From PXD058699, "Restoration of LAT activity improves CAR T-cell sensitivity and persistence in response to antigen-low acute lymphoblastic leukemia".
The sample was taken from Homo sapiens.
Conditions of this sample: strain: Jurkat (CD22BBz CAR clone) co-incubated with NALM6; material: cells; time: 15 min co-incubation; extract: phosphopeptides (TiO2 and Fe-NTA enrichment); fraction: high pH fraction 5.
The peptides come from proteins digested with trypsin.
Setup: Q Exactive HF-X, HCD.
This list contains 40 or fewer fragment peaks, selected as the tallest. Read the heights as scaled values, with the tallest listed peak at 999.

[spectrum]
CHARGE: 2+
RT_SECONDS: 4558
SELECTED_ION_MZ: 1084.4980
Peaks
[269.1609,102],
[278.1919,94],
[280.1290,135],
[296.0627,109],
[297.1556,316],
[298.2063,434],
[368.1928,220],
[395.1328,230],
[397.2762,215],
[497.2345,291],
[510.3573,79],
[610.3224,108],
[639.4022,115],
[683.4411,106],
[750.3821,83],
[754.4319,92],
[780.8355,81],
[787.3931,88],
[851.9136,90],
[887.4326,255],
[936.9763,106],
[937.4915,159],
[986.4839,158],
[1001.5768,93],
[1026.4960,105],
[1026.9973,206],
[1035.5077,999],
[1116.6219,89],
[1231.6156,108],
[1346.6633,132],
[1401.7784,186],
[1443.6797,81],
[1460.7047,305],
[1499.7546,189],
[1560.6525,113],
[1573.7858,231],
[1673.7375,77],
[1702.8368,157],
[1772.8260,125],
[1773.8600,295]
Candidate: S(ph)QVAELNDDDK(+4)DDEIVFK(+4), firm
Modifications: phosphorylation on S1, a SILAC label on K11 and a SILAC label on K18
Calculated monoisotopic mass: 2166.9810 Da
Precursor error: +0.2 ppm
Share of listed intensity explained: 79%
Bond coverage: 14 of 17
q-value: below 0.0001
Protein match: MKI67 FHA domain-interacting nucleolar phosphoprotein (NIFK, Q9BYG3)
Location: 247-264
Neutral mass: 2166.981 Da
Interpreted peaks: 296.0627 -> b2+; 297.1556 -> b3-H3PO4+; 298.2063 -> y2+; 368.1928 -> b4-H3PO4+; 395.1328 -> b3+; 397.2762 -> y3+; 497.2345 -> b5-H3PO4+; 510.3573 -> y4+; 610.3224 -> b6-H3PO4+; 639.4022 -> y5+; 754.4319 -> y6+; 780.8355 -> b14-H3PO4++; 787.3931 -> y13++; 851.9136 -> y14++; 887.4326 -> y15++; 936.9763 -> y16++; 1001.5768 -> y8+; 1035.5077 -> parent-H3PO4++; 1116.6219 -> y9+; 1231.6156 -> y10+; 1346.6633 -> y11+; 1443.6797 -> y12-NH3+; 1460.7047 -> y12+; 1560.6525 -> b14-H3PO4+; 1573.7858 -> y13+; 1673.7375 -> b15-H3PO4+; 1702.8368 -> y14+; 1772.8260 -> b16-H3PO4+; 1773.8600 -> y15+